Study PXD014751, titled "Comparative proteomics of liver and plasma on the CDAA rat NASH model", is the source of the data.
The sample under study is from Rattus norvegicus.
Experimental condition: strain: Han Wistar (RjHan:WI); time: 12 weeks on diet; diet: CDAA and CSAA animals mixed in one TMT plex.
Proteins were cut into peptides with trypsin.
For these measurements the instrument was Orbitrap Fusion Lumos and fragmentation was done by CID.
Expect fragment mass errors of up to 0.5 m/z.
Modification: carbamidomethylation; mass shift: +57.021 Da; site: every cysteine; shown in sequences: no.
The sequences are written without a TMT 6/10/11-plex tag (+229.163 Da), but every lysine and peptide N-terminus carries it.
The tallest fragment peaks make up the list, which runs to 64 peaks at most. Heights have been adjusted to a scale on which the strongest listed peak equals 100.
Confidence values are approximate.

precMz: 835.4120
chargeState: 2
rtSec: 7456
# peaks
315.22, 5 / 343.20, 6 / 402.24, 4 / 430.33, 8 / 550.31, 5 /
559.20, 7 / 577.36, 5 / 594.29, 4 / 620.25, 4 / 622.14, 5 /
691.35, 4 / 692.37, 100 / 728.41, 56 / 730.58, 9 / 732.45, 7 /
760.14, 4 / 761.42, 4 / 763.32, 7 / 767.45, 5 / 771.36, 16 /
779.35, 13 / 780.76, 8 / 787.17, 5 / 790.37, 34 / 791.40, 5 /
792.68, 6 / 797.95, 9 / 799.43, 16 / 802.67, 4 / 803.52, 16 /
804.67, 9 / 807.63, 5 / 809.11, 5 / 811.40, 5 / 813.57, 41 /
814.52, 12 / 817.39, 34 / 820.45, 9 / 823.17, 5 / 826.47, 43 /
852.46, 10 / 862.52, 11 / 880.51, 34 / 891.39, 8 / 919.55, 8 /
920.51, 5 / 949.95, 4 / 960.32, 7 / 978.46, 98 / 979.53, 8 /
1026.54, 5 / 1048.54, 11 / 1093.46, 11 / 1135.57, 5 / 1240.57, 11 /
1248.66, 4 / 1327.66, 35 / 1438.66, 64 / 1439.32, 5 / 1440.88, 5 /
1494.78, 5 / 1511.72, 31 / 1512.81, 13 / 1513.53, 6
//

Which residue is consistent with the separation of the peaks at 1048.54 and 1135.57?
The gap equals 87.03 and corresponds to serine (S), which has a residue mass of 87.03.

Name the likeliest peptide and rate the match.
1. LSFDSTPASSTDGR (99%)

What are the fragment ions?
692.37 [b4], 978.46 [y10], 1438.66 [b12], 826.47 [prec-H2O++], 1327.66 [y13], 880.51 [b6], 790.37 [y8], 779.35 [b5], 1048.54 [b8], 1240.57 [y12], 862.52 [b6-H2O], 1093.46 [y11], 852.46 [a6], 891.39 [y9], 430.33 [b2], 979.53 [y10 M+1], 343.20 [b1], 315.22 [a1], 1135.57 [b9], 577.36 [b3], 791.40 [y8 M+1], 622.14 [y6], 402.24 [a2], 761.42 [b5-H2O]

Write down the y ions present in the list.
y6, y8, y9, y10, y11, y12 and y13.

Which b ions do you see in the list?
b1, b2, b3, b4, b5, b6, b8, b9 and b12.